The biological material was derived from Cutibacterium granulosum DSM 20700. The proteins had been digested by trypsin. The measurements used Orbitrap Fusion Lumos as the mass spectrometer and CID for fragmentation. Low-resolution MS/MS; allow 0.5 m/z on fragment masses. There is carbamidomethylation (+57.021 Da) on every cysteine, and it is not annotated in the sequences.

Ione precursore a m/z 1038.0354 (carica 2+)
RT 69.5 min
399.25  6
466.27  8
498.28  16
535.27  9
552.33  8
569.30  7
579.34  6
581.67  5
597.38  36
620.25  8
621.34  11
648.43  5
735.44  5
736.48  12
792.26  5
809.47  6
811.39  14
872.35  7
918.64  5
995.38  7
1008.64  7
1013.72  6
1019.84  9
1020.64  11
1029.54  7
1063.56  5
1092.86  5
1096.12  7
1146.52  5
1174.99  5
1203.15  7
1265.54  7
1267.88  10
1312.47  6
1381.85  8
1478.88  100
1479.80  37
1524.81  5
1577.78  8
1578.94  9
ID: AVVDLVPNEDIVYLGDTSR, fairly high
PTMs: none
Molecular formula: C91H147N23O32
Calculated mass: 2074.0582 Da
Mass error: -1.0 ppm
Bonds covered: 6 of 18
From protein: Glutamate racemase (murI, U1EW97)
Protein positions: 53-71
Taxon: Cutibacterium granulosum
Neutral mass: 2074.056 Da
Fragment matches: 535.27 = y5, 648.43 = y6, 811.39 = y7, 1381.85 = y12, 1478.88 = y13, 1577.78 = y14, 498.28 = b5, 597.38 = b6, 579.34 = b6-H2O, 569.30 = a6, 1479.80 = y13 isotope, 1578.94 = y14 isotope